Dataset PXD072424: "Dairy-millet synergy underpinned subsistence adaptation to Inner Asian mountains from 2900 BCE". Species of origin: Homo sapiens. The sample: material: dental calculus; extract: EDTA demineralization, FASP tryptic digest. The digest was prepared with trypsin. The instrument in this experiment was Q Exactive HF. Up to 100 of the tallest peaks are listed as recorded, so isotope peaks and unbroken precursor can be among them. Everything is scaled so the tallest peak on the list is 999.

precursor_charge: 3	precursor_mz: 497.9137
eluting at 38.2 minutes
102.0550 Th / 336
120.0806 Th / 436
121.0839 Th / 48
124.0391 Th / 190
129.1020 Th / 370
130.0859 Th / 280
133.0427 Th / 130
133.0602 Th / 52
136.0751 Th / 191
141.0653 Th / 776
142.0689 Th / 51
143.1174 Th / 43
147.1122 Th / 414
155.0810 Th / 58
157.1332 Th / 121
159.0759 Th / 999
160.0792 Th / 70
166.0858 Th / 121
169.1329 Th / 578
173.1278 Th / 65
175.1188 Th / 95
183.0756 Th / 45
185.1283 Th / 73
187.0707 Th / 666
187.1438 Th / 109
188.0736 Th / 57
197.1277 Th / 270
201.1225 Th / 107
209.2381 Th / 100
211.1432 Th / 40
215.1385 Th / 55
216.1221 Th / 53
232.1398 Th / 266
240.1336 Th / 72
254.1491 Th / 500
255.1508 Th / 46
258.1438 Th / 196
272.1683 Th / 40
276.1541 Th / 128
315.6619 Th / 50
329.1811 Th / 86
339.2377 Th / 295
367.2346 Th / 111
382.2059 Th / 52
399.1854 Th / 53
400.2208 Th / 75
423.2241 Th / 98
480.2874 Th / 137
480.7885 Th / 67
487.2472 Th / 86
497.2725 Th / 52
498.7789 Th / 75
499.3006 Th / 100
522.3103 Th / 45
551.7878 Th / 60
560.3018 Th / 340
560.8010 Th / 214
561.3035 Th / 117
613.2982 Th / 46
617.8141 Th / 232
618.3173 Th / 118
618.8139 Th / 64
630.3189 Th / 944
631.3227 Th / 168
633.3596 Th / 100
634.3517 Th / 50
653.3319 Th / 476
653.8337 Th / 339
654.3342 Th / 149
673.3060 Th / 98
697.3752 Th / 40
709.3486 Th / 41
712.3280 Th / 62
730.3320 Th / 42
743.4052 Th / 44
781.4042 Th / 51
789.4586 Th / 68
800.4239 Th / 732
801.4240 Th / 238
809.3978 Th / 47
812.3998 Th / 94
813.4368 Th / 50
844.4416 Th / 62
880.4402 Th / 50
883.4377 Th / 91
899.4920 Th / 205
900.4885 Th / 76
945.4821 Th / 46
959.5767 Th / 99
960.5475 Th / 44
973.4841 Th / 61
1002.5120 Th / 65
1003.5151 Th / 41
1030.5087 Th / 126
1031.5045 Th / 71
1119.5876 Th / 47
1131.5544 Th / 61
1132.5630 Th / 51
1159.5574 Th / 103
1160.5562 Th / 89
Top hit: GEADC[Carbamidomethyl]GLRPLFEK
Reliability: secure
Elemental formula: C64H102N18O21S; Theoretical neutral mass: 1490.7188 Da; Bond coverage: 9 of 12; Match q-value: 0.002
Peak assignments: y1 +K = 147.1122, y2 +E = 276.1541, y3 +F = 423.2241, y5 +PL = 633.3596, y6 +R = 789.4586, y8 +GL = 959.5767, y8 2+ = 480.2874, y9 +C[Carbamidomethyl] = 1119.5876, y9 2+ = 560.3018, y10 2+ +D = 617.8141, y11 2+ +A = 653.3319, b2 +GE = 187.0707, b12 2+ = 673.3060, y1-H2O = 129.1020, y1-NH3 = 130.0859, y2-H2O = 258.1438, y9-NH3 2+ = 551.7878, y12-NH3 2+ = 709.3486, a2 = 159.0759, immonium E = 102.0550, immonium F = 120.0806, immonium C(cam) = 133.0427, immonium F isotope = 121.0839, a2 isotope = 160.0792, b2 isotope = 188.0736, y8 2+ isotope = 480.7885, y9 2+ isotope = 560.8010, y9 2+ 2nd isotope = 561.3035, y10 2+ isotope = 618.3173, y10 2+ 2nd isotope = 618.8139, y11 2+ isotope = 653.8337, y11 2+ 2nd isotope = 654.3342